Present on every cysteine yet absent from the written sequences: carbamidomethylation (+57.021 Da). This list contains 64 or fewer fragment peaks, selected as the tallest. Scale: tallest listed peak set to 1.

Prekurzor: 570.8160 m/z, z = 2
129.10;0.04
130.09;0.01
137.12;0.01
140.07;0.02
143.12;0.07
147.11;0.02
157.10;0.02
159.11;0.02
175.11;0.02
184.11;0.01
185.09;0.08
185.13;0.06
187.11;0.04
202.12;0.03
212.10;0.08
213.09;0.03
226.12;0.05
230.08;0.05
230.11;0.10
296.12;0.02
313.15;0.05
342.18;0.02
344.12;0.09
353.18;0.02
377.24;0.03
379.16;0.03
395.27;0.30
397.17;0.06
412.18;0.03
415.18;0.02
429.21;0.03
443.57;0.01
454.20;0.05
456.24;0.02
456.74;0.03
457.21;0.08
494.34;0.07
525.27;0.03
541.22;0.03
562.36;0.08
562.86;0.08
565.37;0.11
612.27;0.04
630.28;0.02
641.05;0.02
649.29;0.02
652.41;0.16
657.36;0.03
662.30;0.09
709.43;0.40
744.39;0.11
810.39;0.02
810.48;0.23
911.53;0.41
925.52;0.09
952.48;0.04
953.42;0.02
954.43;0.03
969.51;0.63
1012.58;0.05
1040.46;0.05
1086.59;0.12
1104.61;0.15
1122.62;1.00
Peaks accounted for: 185.13 [y1 +R(+10)], 395.27 [y3 +PI], 494.34 [y4 +V], 565.37 [y5 +A], 652.41 [y6 +S], 709.43 [y7 +G], 810.48 [y8 +T], 911.53 [y9 +T], 1012.58 [y10 +T], 230.11 [b2 +QT], 212.10 [b2-18], 213.09 [b2-17], 313.15 [b3-18], 415.18 [b4-17], 630.28 [b7-17], 202.12 [a2]
Hits:
* QTTTGSAVPIR(+10) (high)
Modifications: a heavy SILAC label on R11 | Chemical formula: C41[13C]6H83N11[15N]4O17 | Theoretical neutral mass: 1139.6174 Da | Precursor error: +0.0 ppm | Stretches of unproven order: P9-I10

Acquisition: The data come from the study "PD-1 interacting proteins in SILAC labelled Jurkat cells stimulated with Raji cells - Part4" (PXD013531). Sample: Homo sapiens. Protein cleavage by trypsin. Measured on Orbitrap Fusion Lumos. Fragments with a clear isotope pattern were recalculated as singly charged ions.